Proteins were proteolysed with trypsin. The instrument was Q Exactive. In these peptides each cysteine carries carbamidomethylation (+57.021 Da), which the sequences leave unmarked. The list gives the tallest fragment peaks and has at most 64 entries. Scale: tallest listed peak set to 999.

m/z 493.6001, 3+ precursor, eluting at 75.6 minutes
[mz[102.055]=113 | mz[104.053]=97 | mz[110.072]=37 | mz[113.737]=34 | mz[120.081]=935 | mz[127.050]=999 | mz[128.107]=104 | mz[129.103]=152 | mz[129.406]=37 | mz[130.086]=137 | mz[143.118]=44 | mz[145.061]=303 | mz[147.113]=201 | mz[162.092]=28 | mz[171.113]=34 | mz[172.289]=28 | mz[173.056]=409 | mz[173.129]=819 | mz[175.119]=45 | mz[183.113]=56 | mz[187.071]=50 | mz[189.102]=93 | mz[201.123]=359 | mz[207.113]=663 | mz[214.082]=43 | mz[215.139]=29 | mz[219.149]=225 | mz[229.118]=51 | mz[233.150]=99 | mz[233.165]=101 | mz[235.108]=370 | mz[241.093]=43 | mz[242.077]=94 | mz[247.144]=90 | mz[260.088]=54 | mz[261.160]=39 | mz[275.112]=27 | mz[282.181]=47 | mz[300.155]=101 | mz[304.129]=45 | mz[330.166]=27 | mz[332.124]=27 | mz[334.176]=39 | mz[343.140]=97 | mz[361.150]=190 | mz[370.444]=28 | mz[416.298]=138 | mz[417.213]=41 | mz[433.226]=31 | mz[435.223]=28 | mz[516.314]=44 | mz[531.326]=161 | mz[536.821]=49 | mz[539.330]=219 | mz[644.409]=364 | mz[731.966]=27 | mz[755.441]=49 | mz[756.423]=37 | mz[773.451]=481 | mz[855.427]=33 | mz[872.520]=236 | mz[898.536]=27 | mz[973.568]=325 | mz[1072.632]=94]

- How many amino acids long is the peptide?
  The peptide has 13 residues.

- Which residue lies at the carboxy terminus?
  Lysine, K.

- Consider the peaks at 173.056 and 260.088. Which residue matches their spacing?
  Measured gap 87.032 versus residue mass 87.032: a match to serine (S).

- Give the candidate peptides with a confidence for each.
  GDSFVTVELDRLK
Confidence: 99%
Close rivals: nothing close

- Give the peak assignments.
  102.055 immonium E, 120.081 immonium F, 129.103 y1-H2O, 130.086 y1-NH3, 145.061 a2, 147.113 y1, 173.056 b2, 173.129 int(VT-CO), 183.113 int(VT-H2O), 201.123 int(VT), 207.113 int(SF-CO), 219.149 int(FV-CO), 229.118 int(VE), 235.108 int(SF), 242.077 b3-H2O, 247.144 int(FV), 260.088 b3, 330.166 int(TVE), 334.176 int(SFV), 416.298 y3, 435.223 int(SFVT), 531.326 y4, 536.821 y9^2, 644.409 y5, 755.441 y6-H2O, 756.423 y6-NH3, 773.451 y6, 872.520 y7, 973.568 y8, 1072.632 y9

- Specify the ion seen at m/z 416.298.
  For m/z 416.298, the assignment is y3: the last 3 residues (RLK), charge 1+.

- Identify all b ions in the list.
  b2 and b3.